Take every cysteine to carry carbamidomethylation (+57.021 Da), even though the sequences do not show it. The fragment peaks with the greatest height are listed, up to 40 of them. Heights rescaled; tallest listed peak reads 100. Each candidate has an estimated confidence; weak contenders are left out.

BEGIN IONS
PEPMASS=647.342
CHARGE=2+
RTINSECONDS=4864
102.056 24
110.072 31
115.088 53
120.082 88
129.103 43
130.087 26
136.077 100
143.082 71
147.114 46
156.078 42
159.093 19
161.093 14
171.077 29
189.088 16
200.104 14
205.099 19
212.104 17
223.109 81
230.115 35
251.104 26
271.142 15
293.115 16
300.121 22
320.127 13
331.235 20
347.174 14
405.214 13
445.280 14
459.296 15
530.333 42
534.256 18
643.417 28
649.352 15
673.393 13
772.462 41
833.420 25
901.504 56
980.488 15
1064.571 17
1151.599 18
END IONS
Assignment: AASYEEIAQAIK (0.99)
Elemental formula: C57H92N14O20; Backbone bonds with an ion: 9 of 11; Source protein: Glyceraldehyde-3-phosphate dehydrogenase (TDH3, Q5ADM7); Position in protein: 251-262; Organism: Candida albicans
What each peak is: y1 +K (147.114); y3 +AI (331.235); y4 +Q (459.296); y5 +A (530.333); y6 +I (643.417); y7 +E (772.462); y8 +E (901.504); y9 +Y (1064.571); y10 +S (1151.599); b2 +AA (143.082); b3 +S (230.115); y1-H2O (129.103); y1-NH3 (130.087); b3-H2O (212.104); a2 (115.088); AQ internal (200.104); SY-CO internal (223.109); SY internal (251.104); AQA internal (271.142); YE internal (293.115); imm(E) (102.056); imm(Y) (136.077)

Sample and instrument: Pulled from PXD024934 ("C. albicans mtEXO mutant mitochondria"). Sample origin: Candida albicans. Recorded for this sample: material: isolated mitochondria; extract: FASP trypsin digest. Proteins were cut into peptides with trypsin. Mass spectrometer LTQ Orbitrap Elite, fragmentation HCD.